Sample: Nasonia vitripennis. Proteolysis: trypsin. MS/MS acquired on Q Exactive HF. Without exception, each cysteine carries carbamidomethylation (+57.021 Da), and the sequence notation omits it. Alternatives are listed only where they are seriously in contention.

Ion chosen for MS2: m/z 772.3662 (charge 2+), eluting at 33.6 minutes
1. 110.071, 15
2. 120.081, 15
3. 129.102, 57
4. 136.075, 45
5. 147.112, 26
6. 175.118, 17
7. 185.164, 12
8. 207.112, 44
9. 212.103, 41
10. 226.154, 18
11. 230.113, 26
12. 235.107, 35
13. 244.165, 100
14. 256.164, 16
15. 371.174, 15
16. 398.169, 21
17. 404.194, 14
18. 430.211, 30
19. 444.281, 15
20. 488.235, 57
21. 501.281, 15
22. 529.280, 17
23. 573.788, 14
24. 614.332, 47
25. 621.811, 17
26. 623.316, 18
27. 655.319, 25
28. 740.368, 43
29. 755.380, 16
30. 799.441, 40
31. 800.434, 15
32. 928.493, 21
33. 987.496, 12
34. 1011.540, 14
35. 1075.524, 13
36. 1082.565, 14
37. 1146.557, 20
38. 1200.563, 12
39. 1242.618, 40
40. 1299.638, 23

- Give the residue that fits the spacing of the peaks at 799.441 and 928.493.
  The observed gap, 129.052, agrees with the residue mass of glutamate (E), 129.043.

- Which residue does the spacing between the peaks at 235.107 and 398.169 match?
  Measured gap 163.062 versus residue mass 163.063: a match to tyrosine (Y).

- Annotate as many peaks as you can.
  147.112  y1
244.165  y2
404.194  y3
614.332  y5
799.441  y7
928.493  y8
1075.524  y9
1146.557  y10
573.788  y10++
655.319  y11++
235.107  b2
398.169  b3
129.102  y1-H2O
226.154  y2-H2O
1082.565  y10-CH4SO
623.316  y11-CH4SO++
207.112  a2
740.368  precursor-CH4SO++
371.174  internal-PLC
120.081  F immonium
136.075  Y immonium

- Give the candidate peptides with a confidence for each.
  1) SFYAM(ox)EGKPLCPK: very strong
Probable co-eluting peptide: ASAAPSATSPTIPEDK/2 at m/z 771.88, with b3 230.113, y4 488.235, y9 987.496, y12 1242.618